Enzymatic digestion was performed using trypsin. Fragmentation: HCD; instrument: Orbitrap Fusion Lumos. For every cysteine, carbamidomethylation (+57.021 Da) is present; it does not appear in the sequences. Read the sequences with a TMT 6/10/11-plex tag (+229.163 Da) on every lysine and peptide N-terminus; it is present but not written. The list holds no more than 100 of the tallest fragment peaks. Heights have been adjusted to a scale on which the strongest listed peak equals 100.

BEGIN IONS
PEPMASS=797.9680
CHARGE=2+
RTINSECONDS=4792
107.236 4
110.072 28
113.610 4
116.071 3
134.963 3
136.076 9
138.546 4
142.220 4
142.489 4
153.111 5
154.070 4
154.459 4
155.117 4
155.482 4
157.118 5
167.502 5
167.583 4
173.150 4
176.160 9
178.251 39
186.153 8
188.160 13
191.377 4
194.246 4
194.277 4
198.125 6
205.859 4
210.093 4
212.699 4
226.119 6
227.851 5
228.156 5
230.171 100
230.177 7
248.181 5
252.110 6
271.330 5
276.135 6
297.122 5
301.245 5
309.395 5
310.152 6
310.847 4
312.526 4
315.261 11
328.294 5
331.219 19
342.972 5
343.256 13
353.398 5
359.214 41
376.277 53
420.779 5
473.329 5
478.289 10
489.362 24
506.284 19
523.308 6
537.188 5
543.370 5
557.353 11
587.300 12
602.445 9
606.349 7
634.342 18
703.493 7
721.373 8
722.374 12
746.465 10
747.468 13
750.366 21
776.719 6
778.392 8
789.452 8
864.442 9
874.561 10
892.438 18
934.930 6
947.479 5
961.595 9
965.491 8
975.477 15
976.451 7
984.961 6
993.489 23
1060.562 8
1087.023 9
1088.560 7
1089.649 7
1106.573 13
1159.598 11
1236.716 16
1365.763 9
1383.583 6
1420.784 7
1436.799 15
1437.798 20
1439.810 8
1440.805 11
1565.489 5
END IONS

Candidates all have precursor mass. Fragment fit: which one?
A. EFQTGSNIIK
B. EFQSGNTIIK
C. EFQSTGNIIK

EFQSGNTIIK, option B. Matched b and y ions stand at 11 for A, 16 for B and 13 for C.

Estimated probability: 0.99
Fragment annotation: 230.171 (whole tag), 331.219 (a1), 359.214 (b1), 376.277 (y1), 478.289 (a2), 489.362 (y2), 506.284 (b2), 602.445 (y3), 606.349 (a3), 634.342 (b3), 703.493 (y4), 721.373 (b4), 778.392 (b5), 789.452 (p-NH3^2+), 864.442 (a6), 874.561 (y6), 892.438 (b6), 961.595 (y7), 965.491 (a7), 975.477 (b7-H2O), 976.451 (b7-NH3), 993.489 (b7), 1088.560 (b8-H2O), 1089.649 (y8), 1106.573 (b8), 1236.716 (y9)